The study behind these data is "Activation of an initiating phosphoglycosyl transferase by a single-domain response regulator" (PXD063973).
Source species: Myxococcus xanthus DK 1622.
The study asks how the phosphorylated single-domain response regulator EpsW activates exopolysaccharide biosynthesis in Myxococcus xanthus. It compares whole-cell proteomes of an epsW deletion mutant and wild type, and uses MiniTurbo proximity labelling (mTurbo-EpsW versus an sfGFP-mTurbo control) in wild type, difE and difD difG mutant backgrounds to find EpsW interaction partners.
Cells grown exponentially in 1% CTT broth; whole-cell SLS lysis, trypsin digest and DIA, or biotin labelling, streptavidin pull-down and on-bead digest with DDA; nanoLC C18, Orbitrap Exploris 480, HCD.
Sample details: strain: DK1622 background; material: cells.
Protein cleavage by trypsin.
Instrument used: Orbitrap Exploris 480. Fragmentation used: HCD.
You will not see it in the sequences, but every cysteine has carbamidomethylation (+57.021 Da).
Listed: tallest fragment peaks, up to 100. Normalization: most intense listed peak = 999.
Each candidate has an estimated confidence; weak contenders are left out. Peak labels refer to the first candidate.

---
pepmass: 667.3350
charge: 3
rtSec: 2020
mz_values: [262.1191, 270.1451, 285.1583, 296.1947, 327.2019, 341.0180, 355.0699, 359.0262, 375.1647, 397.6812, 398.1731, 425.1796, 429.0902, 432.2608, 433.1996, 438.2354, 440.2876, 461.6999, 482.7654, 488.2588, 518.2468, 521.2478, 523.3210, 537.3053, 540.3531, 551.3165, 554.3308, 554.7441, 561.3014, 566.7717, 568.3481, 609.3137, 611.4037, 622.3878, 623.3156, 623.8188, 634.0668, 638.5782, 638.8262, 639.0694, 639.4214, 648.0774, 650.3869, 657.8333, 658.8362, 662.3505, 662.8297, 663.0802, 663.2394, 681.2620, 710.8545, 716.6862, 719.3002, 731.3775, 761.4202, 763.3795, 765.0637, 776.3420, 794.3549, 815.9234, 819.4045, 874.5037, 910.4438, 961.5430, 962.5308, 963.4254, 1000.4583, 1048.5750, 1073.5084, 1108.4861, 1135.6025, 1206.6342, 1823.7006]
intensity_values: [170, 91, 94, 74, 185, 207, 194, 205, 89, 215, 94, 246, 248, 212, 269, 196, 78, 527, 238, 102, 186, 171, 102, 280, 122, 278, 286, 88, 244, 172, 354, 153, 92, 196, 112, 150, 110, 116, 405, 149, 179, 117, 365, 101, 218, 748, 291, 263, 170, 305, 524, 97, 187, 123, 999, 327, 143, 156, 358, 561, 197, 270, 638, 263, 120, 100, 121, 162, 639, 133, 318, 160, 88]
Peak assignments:
432.2608 y3 +WVK
561.3014 y4 +E
662.3505 y5 +T
761.4202 y6 +V
874.5037 y7 +L
961.5430 y8 +S
1048.5750 y9 +S
1135.6025 y10 +S
1206.6342 y11 +A
681.2620 b7
794.3549 b8 +I
776.3420 b8-H2O
1108.4861 b12-H2O
Best hit: TFGCGSAIASSSLVTEWVK [90%]
Mods: only the fixed ones
Calculated mass: 1998.9721 Da
Bonds covered: 10 of 18
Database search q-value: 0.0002
Source protein: Iron-sulfur cluster assembly scaffold protein IscU (iscU, Q1D2G5)
Position in protein: 60-78
Order taken from the database: T1-A7, W17-K19
Probable second peptide in the scan: NFYFLEMNTR [z=2] - b2 262.1191, b3 425.1796, y4 521.2478, y6 763.3795, y7 910.4438, y8 1073.5084